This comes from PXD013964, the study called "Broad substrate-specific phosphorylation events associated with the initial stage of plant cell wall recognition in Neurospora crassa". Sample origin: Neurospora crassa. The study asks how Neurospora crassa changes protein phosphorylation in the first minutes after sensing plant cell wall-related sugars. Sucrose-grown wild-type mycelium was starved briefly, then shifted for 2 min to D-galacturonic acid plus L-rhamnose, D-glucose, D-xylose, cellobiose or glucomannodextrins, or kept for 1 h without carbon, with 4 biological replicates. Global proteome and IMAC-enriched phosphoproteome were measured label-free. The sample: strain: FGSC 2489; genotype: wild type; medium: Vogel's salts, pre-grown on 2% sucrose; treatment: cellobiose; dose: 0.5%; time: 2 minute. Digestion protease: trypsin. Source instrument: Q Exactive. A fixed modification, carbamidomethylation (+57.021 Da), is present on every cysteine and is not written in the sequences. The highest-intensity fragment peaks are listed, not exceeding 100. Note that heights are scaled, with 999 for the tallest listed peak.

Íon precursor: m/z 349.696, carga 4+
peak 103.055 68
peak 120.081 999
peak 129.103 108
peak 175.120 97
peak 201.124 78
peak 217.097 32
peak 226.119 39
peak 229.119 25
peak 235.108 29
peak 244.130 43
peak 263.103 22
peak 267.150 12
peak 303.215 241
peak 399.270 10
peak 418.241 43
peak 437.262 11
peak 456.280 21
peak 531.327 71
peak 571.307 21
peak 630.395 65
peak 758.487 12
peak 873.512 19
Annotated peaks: 120.081 is immonium F | 175.120 is y1 | 201.124 is internal DL-CO | 229.119 is internal DL | 235.108 is internal FD-CO | 244.130 is internal DK | 263.103 is internal FD | 267.150 is a2 | 303.215 is y2 | 418.241 is y3 | 437.262 is y7 2+ | 456.280 is internal LDKV | 531.327 is y4 | 630.395 is y5 | 758.487 is y6 | 873.512 is y7
Call: FFDLDKVIDKR (0.99)
Matched intensity: 86%
Bonds covered: 7 of 10
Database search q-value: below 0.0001
Source protein: Thiosulfate sulfurtransferase (NCU06017, Q7S3W5)
Protein's organism: Neurospora crassa
Neutral mass: 1394.755 Da
Order taken from the database: F1-L4